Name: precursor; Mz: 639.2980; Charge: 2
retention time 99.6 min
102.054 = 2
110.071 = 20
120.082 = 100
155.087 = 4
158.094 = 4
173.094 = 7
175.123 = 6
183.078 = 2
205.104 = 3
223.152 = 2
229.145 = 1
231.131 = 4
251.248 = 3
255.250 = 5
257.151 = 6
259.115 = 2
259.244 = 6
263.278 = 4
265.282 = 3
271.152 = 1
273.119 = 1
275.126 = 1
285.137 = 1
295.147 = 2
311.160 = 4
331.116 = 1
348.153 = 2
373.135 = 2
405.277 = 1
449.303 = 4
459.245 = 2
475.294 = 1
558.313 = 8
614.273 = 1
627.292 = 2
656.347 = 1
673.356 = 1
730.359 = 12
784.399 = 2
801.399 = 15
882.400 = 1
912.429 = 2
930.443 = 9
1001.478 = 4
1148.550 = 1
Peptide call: [+42.0106]-SFAEAGDVFHR
Confidence in the match: 99%
PTMs: acetylation on the N-terminus; Chemical formula: C57H80N16O18; Share of listed intensity explained: 69%; Backbone bonds with an ion: 7 of 10; Source protein: Serine/threonine-protein phosphatase CPPED1 (Cpped1, A0A3L7HBF4); Organism: Cricetulus griseus
Identified fragments: 102.05 [a1], 110.07 [Imm-H], 120.08 [Imm-F], 158.09 [y1-NH3], 295.15 [y2-NH3], 348.15 [b3], 373.14 [internal EAGD], 459.25 [y3], 558.31 [y4], 730.36 [y6], 801.40 [y7], 912.43 [y8-H2O], 930.44 [y8], 1001.48 [y9], 1148.55 [y10]

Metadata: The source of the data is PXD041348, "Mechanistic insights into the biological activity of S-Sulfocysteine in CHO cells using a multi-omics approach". The sample analysed here came from Cricetulus griseus. Experimental condition: run type: fraction series; strain: CHO-K1 GS; material: cells; extract: tryptic peptides, high pH reversed-phase fraction; fraction: fraction 1. The protein sample was treated with trypsin for digestion. Which instrument? timsTOF Pro.